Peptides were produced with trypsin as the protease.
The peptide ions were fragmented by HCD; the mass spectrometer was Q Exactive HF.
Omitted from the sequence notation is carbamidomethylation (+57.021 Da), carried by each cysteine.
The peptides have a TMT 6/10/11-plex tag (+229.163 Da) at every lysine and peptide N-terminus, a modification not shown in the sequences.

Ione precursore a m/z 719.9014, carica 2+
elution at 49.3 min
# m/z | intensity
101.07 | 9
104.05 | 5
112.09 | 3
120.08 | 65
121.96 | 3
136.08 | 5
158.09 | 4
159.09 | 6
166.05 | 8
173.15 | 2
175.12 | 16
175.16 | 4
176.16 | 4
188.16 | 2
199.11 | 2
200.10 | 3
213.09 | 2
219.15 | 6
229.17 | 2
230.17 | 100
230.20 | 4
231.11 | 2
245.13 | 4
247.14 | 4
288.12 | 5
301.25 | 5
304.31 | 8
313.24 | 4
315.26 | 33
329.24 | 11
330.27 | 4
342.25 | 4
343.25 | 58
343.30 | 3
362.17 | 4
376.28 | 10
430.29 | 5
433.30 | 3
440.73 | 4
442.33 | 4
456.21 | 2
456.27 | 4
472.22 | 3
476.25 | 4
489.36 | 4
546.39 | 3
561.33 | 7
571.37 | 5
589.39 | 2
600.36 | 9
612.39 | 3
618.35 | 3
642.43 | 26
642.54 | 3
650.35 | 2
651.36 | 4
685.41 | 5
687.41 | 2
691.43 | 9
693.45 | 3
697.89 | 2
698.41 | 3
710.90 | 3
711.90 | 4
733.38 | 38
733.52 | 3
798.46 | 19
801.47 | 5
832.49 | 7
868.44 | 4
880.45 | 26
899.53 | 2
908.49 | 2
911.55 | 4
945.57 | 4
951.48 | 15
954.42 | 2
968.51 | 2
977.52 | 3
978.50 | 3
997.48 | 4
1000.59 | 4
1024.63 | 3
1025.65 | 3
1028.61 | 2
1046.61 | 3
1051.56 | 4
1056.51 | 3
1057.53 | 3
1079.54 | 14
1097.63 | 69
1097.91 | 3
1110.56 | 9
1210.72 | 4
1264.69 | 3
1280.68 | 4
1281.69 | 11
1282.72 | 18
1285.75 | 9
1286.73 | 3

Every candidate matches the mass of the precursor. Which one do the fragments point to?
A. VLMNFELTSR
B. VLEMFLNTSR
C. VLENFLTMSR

The answer is C, VLENFLTMSR. Per candidate, the matched b and y ions number 7 for A, 8 for B and 12 for C.

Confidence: 0.99
What each peak is: y(1) at 175.12, y(7) at 868.44, y(8) at 997.48, y(9) at 1110.56, b(1) at 329.24, b(2) at 442.33, b(3) at 571.37, b(4) at 685.41, b(5) at 832.49, b(6) at 945.57, b(7) at 1046.61, b(9) at 1264.69, y(1)-NH3 at 158.09, y(2)-NH3 at 245.13, b(7)-H2O at 1028.61, a(1) at 301.25, p-H2O^2 at 710.90, imm(M) at 104.05, imm(R-NH3) at 112.09, imm(F) at 120.08, cleaved tag at 230.17